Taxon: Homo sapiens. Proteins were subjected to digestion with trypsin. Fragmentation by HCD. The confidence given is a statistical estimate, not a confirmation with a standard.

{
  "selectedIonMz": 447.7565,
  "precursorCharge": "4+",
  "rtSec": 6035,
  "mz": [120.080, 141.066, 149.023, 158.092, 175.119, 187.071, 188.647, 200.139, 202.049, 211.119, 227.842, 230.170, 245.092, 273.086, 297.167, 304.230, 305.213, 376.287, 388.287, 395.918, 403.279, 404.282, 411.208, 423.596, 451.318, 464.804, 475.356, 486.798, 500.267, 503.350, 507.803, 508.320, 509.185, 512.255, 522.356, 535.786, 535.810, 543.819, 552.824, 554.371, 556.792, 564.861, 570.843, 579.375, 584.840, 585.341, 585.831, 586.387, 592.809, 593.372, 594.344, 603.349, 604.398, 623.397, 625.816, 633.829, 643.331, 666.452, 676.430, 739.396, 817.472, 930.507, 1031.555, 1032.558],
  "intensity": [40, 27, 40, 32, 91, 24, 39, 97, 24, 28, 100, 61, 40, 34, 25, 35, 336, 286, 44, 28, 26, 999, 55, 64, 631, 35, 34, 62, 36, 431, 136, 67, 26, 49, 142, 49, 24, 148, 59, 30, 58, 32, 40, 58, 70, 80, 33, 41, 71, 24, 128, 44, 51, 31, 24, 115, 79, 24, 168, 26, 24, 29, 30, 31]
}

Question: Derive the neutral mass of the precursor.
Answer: The calculation (m/z − 1.00728) × 4 returns 1786.997 Da.

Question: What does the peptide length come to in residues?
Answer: 11 residues in total.

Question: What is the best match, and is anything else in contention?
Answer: [TMTpro]-VVTNARS[Phospho]PGAK[TMTpro]
How sure: 0.99
Lower-ranked matches: n/a

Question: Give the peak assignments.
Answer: 305.213 (whole tag) | 376.287 (a_1) | 404.282 (b_1) | 451.318 (y_1) | 475.356 (a_2) | 486.798 (y_7-98^2) | 500.267 (y_6^2) | 503.350 (b_2) | 507.803 (b_7-98^2) | 509.185 (int NARS[Phospho]) | 522.356 (y_2) | 535.786 (y_7^2) | 543.819 (y_8-98^2) | 556.792 (b_7^2) | 579.375 (y_3) | 584.840 (b_9-98^2) | 585.341 (b_9-98^2+i) | 586.387 (b_3-18) | 592.809 (y_8^2) | 594.344 (y_9-98^2) | 604.398 (b_3) | 633.829 (b_9^2) | 643.331 (y_9^2) | 676.430 (y_4)